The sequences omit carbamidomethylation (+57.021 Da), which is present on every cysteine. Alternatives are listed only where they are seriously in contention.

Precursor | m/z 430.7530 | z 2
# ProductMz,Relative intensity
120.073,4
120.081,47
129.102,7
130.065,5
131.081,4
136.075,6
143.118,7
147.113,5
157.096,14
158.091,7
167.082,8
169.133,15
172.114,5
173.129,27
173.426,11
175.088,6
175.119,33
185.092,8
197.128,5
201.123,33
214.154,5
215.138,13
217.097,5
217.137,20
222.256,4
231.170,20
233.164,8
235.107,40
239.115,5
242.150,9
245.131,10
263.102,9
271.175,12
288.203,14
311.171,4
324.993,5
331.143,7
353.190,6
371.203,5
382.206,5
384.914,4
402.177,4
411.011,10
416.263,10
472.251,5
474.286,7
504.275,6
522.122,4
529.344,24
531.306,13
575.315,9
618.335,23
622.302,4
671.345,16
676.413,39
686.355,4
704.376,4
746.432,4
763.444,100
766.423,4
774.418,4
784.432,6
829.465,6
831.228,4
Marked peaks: 175.119 -> y1, 288.203 -> y2, 416.263 -> y3, 529.344 -> y4, 676.413 -> y5, 763.444 -> y6, 185.092 -> b2, 158.091 -> y1-17, 271.175 -> y2-17, 167.082 -> b2-18, 157.096 -> a2, 214.154 -> int. LQ-28, 217.097 -> int. SF-18, 235.107 -> int. SF, 242.150 -> int. LQ, 120.081 -> immonium F
Ranked matches:
1. PSFLQLR, 50%
2. PSFIQIR, 50%
The I/L forms fit the peaks equally well.
Precursor neutral mass: 859.491 Da

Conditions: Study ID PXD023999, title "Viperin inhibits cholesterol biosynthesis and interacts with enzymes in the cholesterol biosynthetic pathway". The sample originates from Homo sapiens. Experimental condition: strain: HEK293T; material: cells; genotype: 3x-FLAG empty vector; treatment: anti-FLAG pull-down; extract: anti-FLAG immunoprecipitation. Digestion was done with trypsin. Instrument: Orbitrap Fusion; fragmentation: HCD.